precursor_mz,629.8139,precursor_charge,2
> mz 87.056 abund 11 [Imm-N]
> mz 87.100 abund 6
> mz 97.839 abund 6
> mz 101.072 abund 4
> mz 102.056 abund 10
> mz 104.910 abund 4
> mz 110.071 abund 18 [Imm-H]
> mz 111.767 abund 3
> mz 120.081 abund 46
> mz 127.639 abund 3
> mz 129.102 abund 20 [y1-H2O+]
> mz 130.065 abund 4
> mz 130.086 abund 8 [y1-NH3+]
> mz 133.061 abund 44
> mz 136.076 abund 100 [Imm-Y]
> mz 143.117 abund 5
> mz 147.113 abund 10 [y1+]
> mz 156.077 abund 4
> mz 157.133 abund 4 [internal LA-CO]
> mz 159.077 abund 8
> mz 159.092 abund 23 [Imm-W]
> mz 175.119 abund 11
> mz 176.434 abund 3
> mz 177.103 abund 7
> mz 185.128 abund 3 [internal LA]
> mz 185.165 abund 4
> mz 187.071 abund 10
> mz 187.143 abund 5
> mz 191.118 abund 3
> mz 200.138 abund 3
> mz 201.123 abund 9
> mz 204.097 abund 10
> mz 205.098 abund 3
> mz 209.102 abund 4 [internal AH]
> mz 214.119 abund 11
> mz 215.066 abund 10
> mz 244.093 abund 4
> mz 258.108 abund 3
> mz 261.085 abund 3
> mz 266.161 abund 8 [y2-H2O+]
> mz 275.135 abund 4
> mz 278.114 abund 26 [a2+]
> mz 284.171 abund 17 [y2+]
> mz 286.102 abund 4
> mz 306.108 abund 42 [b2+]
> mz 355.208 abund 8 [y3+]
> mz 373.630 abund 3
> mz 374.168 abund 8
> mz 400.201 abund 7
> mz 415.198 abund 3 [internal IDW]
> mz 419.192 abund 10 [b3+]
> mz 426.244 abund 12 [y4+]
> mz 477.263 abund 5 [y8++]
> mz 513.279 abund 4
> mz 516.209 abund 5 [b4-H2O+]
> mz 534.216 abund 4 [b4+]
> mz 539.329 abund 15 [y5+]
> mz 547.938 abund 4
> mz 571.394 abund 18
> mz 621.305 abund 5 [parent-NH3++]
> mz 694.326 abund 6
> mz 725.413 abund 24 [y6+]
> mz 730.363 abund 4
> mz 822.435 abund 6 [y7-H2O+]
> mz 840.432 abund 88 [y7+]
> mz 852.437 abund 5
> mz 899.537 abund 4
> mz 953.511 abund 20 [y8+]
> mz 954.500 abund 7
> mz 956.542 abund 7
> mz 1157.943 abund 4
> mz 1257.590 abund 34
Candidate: (+27.99)-NYIDWLAAHK
Conf.: very likely
Alternative assignments: none found
Mods: formylation on the N-terminus
Elemental formula: C59H83N15O16
Theoretical neutral mass: 1257.6142 Da
Precursor mass error: -0.8 ppm
Explained intensity: 58%
Bond coverage: 8 of 9
Measured neutral mass: 1257.613 Da
Order not fixed by the main ion series: N1-Y2

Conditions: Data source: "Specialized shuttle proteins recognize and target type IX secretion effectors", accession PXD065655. The biological source of the sample is Flavobacterium johnsoniae. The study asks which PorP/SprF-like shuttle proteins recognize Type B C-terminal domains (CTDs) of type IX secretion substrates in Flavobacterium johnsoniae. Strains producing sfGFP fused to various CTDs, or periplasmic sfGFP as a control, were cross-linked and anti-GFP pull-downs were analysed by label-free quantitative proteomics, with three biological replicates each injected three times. Cells cross-linked with DSSO, lysed in DDM, anti-GFP agarose pull-down, short SDS-PAGE stacking, in-gel trypsin digest; nanoLC C18 50 cm, Q Exactive Plus, data-dependent top-10 HCD, label-free quantification. Sample conditions: strain: CJ1827 (streptomycin-resistant derivative of ATCC 17061); material: cell lysate; medium: Casitone Yeast Extract (CYE); extract: anti-GFP co-immunoprecipitation after DSSO cross-linking. Protease: trypsin. Analysis was carried out on Q Exactive Plus. Where isotope peaks gave a fragment's charge, it was converted to its singly charged m/z.